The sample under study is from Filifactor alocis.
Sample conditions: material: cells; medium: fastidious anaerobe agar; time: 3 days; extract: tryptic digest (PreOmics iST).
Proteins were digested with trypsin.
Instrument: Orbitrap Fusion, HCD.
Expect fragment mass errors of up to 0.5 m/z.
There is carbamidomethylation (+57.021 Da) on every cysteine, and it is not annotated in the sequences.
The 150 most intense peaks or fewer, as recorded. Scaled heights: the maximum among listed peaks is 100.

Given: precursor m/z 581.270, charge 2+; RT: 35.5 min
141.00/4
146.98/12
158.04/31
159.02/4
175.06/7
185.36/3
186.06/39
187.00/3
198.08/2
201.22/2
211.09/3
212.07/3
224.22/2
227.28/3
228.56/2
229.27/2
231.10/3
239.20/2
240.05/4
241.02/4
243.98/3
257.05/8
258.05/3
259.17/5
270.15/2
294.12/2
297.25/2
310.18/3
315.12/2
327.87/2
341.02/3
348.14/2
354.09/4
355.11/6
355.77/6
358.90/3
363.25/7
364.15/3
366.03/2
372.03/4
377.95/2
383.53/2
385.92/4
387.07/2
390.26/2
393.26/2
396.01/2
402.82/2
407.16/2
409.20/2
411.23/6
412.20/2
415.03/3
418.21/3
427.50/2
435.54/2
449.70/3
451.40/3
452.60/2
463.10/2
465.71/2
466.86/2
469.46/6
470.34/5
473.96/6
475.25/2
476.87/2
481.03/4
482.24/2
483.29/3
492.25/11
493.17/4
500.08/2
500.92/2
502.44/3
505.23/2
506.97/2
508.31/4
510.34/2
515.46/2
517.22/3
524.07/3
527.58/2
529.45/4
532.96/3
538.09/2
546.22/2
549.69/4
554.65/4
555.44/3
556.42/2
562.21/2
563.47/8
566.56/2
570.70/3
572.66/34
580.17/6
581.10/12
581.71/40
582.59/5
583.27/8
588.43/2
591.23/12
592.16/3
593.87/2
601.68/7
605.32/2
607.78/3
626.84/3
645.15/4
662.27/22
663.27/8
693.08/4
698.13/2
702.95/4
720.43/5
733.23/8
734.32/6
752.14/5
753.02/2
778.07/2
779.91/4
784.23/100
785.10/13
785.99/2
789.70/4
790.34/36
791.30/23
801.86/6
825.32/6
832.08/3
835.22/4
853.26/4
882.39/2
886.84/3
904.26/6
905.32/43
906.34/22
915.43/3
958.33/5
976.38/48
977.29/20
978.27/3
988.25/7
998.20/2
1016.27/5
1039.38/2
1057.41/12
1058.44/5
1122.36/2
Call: NAADGAAVEGMR (confidence 0.99)
Molecular formula: C45H76N16O18S
Calculated mass: 1160.5244 Da
Bond coverage: 7 of 11
Neutral mass: 1160.525 Da
Residues whose order the peaks leave open: N1-A2, G5-A6, E9-M11
Ion assignments: 976.38 (y10) | 905.32 (y9) | 186.06 (b2) | 790.34 (y8) | 572.66 (precursor-H2O²⁺) | 158.04 (a2) | 791.30 (y8 isotope) | 906.34 (y9 isotope) | 662.27 (y6) | 977.29 (y10 isotope) | 591.23 (y5) | 492.25 (y4) | 257.05 (b3) | 663.27 (y6 isotope) | 175.06 (y1) | 355.11 (b4-NH3) | 372.03 (b4) | 354.09 (b4-H2O) | 493.17 (y4 isotope) | 240.05 (b3-NH3) | 592.16 (y5 isotope) | 500.08 (b6)